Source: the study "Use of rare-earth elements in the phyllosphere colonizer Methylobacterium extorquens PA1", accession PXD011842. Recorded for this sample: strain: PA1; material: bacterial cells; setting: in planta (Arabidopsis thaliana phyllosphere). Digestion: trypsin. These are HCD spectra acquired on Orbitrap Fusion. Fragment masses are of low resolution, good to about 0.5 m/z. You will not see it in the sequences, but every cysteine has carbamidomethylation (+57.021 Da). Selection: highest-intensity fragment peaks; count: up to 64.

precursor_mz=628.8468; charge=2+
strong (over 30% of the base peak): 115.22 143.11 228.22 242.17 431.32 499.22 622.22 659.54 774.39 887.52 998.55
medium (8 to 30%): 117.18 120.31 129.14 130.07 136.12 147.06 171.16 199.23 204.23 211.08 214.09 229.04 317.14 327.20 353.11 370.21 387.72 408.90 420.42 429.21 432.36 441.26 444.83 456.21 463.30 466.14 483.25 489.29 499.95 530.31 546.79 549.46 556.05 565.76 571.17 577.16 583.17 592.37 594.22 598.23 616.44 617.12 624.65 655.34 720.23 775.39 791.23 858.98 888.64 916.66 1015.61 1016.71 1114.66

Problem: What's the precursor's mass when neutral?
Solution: Applying (m/z − 1.00728) × 2 yields 1255.679 Da.

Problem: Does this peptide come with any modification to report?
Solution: Yes, carbamylation on the N-terminus.

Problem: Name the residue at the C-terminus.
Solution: Lysine, i.e. K.

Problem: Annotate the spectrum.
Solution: y1 at 147.06, y2 at 204.23, y3 at 317.14, y4 at 431.32, y5 at 530.31, y6 at 659.54, y7 at 774.39, y7^2 at 387.72, y8 at 887.52, y9 at 1015.61, y10 at 1114.66, b1 at 143.11, b2 at 242.17, b3 at 370.21, b4 at 483.25, b5 at 598.23, y1-H2O at 129.14, y9-NH3 at 998.55, b3-NH3 at 353.11, a1 at 115.22, a2 at 214.09, y7 M+1 at 775.39, y8 M+1 at 888.64, y9 M+1 at 1016.71

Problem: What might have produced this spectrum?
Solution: [+43.0058]-VVQLDEVNLGK (high, 85%)